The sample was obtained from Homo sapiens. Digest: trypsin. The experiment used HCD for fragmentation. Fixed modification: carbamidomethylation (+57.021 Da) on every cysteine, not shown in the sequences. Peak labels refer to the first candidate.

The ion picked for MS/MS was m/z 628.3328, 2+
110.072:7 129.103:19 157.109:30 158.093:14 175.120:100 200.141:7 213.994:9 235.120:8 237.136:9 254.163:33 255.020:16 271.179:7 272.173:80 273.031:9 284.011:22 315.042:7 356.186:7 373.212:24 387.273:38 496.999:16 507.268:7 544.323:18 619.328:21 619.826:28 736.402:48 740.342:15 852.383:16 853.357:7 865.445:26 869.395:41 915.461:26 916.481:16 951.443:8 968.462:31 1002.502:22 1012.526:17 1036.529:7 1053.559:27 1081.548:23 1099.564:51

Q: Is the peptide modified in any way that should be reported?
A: No modification to report.

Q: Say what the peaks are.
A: 110.072 is immonium H, 157.109 is y1-H2O, 158.093 is y1-NH3, 175.120 is y1, 235.120 is int. PH, 237.136 is b2-NH3, 254.163 is b2, 271.179 is y2-NH3, 373.212 is b3-H2O, 387.273 is y3, 619.328 is p-H2O++, 619.826 is p-NH3++, 736.402 is y6, 865.445 is y7, 869.395 is b7, 951.443 is b8-NH3, 968.462 is b8, 1002.502 is y8, 1053.559 is a9, 1081.548 is b9, 1099.564 is y9

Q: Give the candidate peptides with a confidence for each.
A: RPHEGYEVLR 0.99

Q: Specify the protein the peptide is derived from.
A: Complement C1q-like protein 4 (C1QL4, Q86Z23), residues 118 to 127.

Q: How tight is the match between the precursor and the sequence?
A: The calculated value is m/z 628.3307, and the resulting error is +3.3 ppm.

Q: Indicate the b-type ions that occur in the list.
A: b2, b7, b8 and b9.

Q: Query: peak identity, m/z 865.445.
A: The signal at m/z 865.445 is annotated y7: the last 7 residues (EGYEVLR), charge 1+.